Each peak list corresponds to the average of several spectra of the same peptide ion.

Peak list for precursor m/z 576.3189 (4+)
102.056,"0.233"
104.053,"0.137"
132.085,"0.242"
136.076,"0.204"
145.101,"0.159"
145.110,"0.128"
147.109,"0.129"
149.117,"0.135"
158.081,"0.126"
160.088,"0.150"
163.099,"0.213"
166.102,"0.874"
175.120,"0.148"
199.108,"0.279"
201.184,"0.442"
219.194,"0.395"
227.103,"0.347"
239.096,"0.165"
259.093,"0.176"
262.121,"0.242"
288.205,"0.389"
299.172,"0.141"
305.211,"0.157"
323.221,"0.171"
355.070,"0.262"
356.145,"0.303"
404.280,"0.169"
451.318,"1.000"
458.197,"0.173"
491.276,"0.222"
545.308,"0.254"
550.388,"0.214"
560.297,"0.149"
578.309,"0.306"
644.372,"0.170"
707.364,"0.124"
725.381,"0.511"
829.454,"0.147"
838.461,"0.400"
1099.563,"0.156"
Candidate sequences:
- [+304.2054]-ADSFIFNVAGAPEEVK[+304.2054] (prob. 0.90)
Molecular formula: C91[13C]14H164N24[15N]2O31 | Monoisotopic mass: 2301.2466 Da | Explained intensity: 38% | Protein match: Phosphoglycerol transferase I (mdoB, P39401) | Protein's organism: Escherichia coli | Stretches of unproven order: A1-D2, F6-N7, V8-E14
Ion assignments: y1 = 451.32 | y2 = 550.39 | b2 = 491.28 | b3 = 578.31 | b4 = 725.38 | b5 = 838.46 | b7 = 1099.56 | b3-H2O = 560.30 | b4-H2O = 707.36 | int(VAGA) = 299.17 | int(PEE) = 356.15 | immonium E = 102.06 | whole tag = 305.21

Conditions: The sample was prepared from Escherichia coli. Peptides were fragmented with HCD.